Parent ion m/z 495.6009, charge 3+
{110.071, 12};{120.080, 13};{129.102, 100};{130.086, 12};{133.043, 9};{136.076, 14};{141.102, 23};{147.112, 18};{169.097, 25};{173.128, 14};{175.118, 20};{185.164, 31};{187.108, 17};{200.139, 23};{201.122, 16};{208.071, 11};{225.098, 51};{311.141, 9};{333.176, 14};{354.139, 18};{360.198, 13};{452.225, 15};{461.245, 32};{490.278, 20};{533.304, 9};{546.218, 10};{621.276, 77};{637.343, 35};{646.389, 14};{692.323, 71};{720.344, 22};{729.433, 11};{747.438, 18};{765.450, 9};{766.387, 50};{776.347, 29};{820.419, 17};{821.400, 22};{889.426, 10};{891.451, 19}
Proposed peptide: EVKPPITVC(+57.02)TANR
Match probability: 99%
Mods: carbamidomethylation on C9; Precursor mass error: -0.6 ppm; Matched intensity: 26%; Observed mass: 1483.781 Da; Order not shown by the fragments: E1-T7, A11-N12
Matched peaks:
| m/z | ion |
|---|---|
| 621.276 | y5 |
| 461.245 | y4 |
| 720.344 | y6 |
| 175.118 | y1 |
| 747.438 | b7-H2O |
| 201.122 | a2 |
| 646.389 | b6-H2O |
| 360.198 | y3 |
| 133.043 | imm. C(cam) |
| 533.304 | b5-H2O |
| 311.141 | y5(2+) |
| 765.450 | b7 |

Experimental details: Organism(s): Nasonia vitripennis. Proteins were proteolysed with trypsin. Instrument used: Q Exactive HF.